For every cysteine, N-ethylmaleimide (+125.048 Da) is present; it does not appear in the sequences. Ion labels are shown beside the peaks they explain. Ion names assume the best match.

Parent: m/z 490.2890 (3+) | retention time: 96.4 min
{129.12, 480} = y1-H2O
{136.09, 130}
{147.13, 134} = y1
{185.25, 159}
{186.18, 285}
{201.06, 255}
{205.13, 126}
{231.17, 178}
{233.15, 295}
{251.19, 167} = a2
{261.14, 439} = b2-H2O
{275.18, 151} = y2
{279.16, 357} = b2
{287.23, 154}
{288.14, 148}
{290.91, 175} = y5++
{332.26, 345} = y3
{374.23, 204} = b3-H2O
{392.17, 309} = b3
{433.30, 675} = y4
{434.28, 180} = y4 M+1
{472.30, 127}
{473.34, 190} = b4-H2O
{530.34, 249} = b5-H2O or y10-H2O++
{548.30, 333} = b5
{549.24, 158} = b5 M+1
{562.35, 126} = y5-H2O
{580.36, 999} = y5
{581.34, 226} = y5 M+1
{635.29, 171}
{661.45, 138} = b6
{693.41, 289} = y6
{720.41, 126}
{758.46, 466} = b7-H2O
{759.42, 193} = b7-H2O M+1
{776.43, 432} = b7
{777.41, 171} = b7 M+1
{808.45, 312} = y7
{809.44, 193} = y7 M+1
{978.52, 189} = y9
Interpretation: [+42.0106]-VHLVGIDIFTGKK (fairly confident, 85%)
Mods: acetylation on the N-terminus
Elemental formula: C69H113N17O18
Explained intensity: 79%
Backbone bonds with an ion: 11 of 12

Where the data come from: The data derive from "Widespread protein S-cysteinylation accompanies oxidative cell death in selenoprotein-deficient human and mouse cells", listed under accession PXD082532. Organisms in this study: Homo sapiens and Mus musculus. Proteins were subjected to digestion with trypsin. Acquisition: HCD on Orbitrap Fusion Lumos. Low-resolution MS/MS; allow 0.5 m/z on fragment masses.